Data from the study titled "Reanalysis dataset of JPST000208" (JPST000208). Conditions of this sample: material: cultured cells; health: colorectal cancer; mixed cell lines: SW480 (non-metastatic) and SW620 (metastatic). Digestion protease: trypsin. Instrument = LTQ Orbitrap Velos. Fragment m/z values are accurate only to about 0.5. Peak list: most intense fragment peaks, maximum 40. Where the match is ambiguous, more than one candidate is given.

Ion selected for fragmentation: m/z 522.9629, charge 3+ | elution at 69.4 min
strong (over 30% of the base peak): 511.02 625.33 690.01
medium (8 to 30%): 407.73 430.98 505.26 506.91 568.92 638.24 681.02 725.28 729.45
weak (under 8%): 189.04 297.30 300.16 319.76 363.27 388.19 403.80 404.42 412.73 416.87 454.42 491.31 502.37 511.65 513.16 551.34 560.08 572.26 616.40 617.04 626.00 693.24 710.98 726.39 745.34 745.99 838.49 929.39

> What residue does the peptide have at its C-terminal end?
K, that is, lysine.

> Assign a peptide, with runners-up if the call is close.
STEIGKLLSSYLQK
Match confidence: 99%

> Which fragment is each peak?
388.19	y(3)
551.34	y(4)
638.24	y(5)
319.76	y(5)++
725.28	y(6)
363.27	y(6)++
838.49	y(7)
568.92	y(10)++
625.33	y(11)++
690.01	y(12)++
189.04	b(2)
430.98	b(4)
729.45	b(7)
929.39	b(9)
710.98	b(13)++
681.02	y(12)-H2O++
300.16	b(3)-H2O
726.39	y(6) isotope

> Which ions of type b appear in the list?
b2, b4, b7, b9 and b13.

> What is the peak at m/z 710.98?
m/z 710.98 is assigned as b(13)++, that is, the first 13 residues (STEIGKLLSSYLQ), charge 2+.

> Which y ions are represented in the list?
y3, y4, y5, y6, y7, y10, y11 and y12.